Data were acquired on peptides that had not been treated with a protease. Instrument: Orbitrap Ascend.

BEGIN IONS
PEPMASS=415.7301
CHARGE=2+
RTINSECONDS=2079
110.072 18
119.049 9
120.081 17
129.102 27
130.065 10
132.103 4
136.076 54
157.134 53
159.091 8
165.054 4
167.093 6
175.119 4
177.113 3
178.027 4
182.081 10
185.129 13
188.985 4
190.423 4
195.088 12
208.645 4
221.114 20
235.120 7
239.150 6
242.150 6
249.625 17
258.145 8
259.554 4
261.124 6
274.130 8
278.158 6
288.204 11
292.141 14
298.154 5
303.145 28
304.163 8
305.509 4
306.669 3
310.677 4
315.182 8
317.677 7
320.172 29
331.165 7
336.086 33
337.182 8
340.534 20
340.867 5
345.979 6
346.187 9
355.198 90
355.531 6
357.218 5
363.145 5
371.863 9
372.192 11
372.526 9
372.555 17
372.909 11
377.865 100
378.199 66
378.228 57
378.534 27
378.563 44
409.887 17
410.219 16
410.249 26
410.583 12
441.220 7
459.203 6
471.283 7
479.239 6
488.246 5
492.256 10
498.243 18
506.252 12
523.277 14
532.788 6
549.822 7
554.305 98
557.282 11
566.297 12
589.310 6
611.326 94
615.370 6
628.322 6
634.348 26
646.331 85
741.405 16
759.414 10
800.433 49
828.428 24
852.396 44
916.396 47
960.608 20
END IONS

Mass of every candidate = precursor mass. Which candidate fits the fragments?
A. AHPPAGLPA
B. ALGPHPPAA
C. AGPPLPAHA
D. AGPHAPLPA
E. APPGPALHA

ALGPHPPAA, choice B. The counts of b and y ions that match are 3 for A, 9 for B, 3 for C, 2 for D and 2 for E.

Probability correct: 0.99
Matched peaks: 110.072 -> imm H, 157.134 -> a2, 185.129 -> b2, 242.150 -> b3, 258.145 -> y3, 278.158 -> b6-H2O++, 355.198 -> y4, 492.256 -> y5, 589.310 -> y6, 646.331 -> y7, 741.405 -> b8, 759.414 -> y8
Probable second peptide in the scan: YRWKGHERL (3+, m/z 415.56): 132.103 -> y1, 288.204 -> y2, 320.172 -> b2, 506.252 -> b3, 554.305 -> y4, 611.326 -> y5, 634.348 -> b4, 828.428 -> b6